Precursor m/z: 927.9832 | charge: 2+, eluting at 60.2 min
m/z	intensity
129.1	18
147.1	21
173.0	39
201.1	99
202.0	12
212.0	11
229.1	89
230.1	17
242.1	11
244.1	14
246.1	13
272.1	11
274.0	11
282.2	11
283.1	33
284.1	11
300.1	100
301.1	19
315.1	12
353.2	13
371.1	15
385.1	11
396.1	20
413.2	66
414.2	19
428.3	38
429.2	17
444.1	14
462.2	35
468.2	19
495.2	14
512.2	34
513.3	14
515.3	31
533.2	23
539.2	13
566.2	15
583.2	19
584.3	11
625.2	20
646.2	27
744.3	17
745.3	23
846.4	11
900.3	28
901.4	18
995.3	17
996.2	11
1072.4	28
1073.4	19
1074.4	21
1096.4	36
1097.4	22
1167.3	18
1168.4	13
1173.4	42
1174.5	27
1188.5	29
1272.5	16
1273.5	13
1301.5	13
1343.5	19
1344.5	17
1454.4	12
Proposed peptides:
1. [Carbamidomethyl]-NGAIVAVTGDGVNDSPALK, probability 0.35
Assignments:
- 147.1: y1
- 428.3: y4
- 515.3: y5
- 744.3: y7
- 900.3: y9
- 1072.4: y11
- 1173.4: y12
- 1272.5: y13
- 1343.5: y14
- 229.1: b2
- 300.1: b3
- 413.2: b4
- 512.2: b5
- 583.2: b6
- 129.1: y1-H2O
- 242.1: y2-H2O
- 212.0: b2-NH3
- 282.2: b3-H2O
- 283.1: b3-NH3
- 396.1: b4-NH3
- 495.2: b5-NH3
- 566.2: b6-NH3
- 201.1: a2
- 272.1: a3
- 385.1: a4
- 414.2: b4 iso1
- 513.3: b5 iso1
- 901.4: y9 iso1
- 1073.4: y11 iso1
- 1174.5: y12 iso1
- 1273.5: y13 iso1
- 1344.5: y14 iso1

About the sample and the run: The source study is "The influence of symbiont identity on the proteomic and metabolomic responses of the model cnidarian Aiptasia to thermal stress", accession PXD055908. Derived from Exaiptasia diaphana. Digested with trypsin. The peptide ions were fragmented by HCD; the mass spectrometer was Orbitrap Fusion Lumos. Expect fragment mass errors of up to 0.5 m/z.